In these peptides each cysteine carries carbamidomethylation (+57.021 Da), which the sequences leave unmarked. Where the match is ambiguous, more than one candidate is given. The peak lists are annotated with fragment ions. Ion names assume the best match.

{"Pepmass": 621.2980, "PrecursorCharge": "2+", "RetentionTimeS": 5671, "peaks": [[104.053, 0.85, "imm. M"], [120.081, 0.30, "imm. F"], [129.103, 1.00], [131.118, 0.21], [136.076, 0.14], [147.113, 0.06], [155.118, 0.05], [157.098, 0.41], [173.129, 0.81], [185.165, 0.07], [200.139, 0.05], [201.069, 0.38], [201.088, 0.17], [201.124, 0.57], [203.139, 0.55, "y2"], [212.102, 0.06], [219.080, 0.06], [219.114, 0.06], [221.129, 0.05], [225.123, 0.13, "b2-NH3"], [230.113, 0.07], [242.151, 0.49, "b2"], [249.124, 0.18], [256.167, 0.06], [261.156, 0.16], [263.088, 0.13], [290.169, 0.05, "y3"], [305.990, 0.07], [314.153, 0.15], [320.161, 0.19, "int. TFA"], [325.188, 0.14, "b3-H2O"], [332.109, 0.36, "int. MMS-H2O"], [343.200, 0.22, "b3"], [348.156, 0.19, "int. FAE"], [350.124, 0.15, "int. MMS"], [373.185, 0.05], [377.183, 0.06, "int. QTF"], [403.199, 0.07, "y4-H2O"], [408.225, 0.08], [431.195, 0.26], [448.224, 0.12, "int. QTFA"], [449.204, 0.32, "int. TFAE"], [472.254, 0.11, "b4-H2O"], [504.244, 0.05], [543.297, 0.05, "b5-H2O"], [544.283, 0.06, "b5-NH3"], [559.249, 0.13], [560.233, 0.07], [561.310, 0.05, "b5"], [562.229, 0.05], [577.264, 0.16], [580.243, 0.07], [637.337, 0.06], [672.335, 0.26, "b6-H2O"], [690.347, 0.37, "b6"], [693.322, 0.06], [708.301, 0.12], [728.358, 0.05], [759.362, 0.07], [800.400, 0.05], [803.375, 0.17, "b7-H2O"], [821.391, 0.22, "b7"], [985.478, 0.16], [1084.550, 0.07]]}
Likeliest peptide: IQTFAEMMSLA, probability 99%
Modifications: none
Mass error: -1.4 ppm
Matched intensity: 46%
Cleavages seen: 7 of 10
Source protein: (R)-2-hydroxyisocaproyl-CoA dehydratase beta subunit (hadC, Q5U923)
Taxon: Clostridioides difficile
Observed mass: 1240.581 Da

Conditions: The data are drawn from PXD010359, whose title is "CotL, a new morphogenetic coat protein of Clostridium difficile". The sample material stems from Clostridioides difficile 630. Sample details: strain: 630; material: spores; extract: total spore proteins, urea 8 M. Digestion enzyme: trypsin. MS instrument: Q Exactive HF | fragmentation: HCD.